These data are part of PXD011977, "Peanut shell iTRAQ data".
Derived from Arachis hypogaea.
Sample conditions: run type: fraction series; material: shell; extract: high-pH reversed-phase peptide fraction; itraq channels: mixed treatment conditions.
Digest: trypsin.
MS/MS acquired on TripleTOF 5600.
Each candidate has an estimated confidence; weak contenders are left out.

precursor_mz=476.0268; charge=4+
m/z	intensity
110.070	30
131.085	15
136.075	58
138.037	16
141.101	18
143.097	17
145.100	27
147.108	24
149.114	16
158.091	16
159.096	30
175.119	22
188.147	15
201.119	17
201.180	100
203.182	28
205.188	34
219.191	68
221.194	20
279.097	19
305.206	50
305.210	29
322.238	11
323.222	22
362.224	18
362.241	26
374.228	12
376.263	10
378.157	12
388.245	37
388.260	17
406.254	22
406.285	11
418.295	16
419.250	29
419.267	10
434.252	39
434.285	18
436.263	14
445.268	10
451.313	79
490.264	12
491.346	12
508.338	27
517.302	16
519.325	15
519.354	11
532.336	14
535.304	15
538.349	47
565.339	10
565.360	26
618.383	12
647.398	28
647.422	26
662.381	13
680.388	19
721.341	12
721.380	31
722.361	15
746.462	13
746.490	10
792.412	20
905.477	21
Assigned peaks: 451.313 y1; 508.338 y2; 565.360 y3; 406.254 b1; 519.354 b2; 647.398 b3; 746.462 b4; 434.285 y1-NH3; 662.381 y4-NH3; 491.346 a2; 490.264 int QVVY; 136.075 immonium Y; 305.210 cleaved tag
Best hit: [+304.2054]-TLQVVYDVNGGK[+304.2054] (prob. 99%)
Chemical formula: C71[13C]14H141N21[15N]2O25
Calculated mass: 1900.0879 Da
Error: -5.2 ppm
Bond coverage: 7 of 11
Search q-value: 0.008
Neutral mass: 1900.078 Da
Stretches of unproven order: V5-N9